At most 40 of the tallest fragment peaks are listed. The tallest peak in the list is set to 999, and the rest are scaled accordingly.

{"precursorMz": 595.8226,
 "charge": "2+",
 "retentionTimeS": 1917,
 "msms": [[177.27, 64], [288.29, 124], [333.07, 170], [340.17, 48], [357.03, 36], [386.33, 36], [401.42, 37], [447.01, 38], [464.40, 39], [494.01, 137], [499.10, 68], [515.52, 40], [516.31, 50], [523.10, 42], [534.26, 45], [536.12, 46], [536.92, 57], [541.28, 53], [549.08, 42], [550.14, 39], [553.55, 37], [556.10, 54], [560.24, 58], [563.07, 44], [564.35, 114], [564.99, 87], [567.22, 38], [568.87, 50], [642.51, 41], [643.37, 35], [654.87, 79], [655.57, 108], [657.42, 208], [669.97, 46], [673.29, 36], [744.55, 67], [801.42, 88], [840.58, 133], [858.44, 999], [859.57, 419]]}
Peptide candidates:
* [Carbamidomethyl]-FKGGSPLNTGR 0.90
Molecular formula: C51H83N17O16
Mass error: +8.6 ppm
Explained intensity: 59%
Species: Mus musculus
Measured neutral mass: 1189.631 Da
Residues whose order the peaks leave open: G4-S5, L7-R11
Peak identities: 858.44 (y9+); 859.57 (y9+ iso1); 657.42 (y6+); 333.07 (y3+ or b2+); 494.01 (y10++); 840.58 (b8-H2O+ or y9-H2O+); 801.42 (y8+); 560.24 (y5+); 516.31 (b5-H2O+); 534.26 (b5+); 401.42 (y8++)

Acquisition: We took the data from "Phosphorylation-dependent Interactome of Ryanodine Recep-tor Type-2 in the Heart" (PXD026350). The sample material stems from Mus musculus. Recorded for this sample: material: heart ventricle lysate. Cleavage enzyme: trypsin. For these measurements the instrument was LTQ Orbitrap Discovery and fragmentation was done by CID. MS2 resolution: low (0.5 m/z tolerance).